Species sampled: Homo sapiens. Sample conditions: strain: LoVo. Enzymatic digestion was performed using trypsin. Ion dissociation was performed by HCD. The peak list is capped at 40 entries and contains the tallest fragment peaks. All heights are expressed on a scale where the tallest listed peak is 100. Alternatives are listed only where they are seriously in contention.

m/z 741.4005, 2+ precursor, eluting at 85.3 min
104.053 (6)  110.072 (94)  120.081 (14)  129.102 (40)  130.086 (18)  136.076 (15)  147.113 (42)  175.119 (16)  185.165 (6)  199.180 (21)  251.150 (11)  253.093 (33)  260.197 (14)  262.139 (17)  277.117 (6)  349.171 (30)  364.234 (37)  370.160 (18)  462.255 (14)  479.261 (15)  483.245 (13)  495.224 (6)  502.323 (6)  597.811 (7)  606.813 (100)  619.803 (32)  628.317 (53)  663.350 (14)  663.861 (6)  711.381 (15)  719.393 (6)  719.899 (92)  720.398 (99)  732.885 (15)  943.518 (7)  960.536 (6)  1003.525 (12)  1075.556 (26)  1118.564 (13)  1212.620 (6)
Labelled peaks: 147.113 y1, 262.139 y2, 349.171 y3, 462.255 y4, 719.393 y6, 960.536 y8, 1075.556 y9, 1212.620 y10, 606.813 y10²⁺, 663.350 y11²⁺, 130.086 y1-NH3, 597.811 y10-H2O²⁺, 1003.525 b8-NH3, 129.102 a1, 732.885 precursor-NH3²⁺, 251.150 internal LH, 253.093 internal HD, 110.072 imm(H)
Best hit: (+43.01)-LLHDQIEKLSDK
Probability: 99%
Alternatives: none close
Modifications: carbamylation on the N-terminus
Precursor error: -1.4 ppm
Intensity explained: 49%
Bonds covered: 9 of 11
Protein: Nucleoprotein TPR (TPR, P12270)
Residues: 1158-1169
Species: Homo sapiens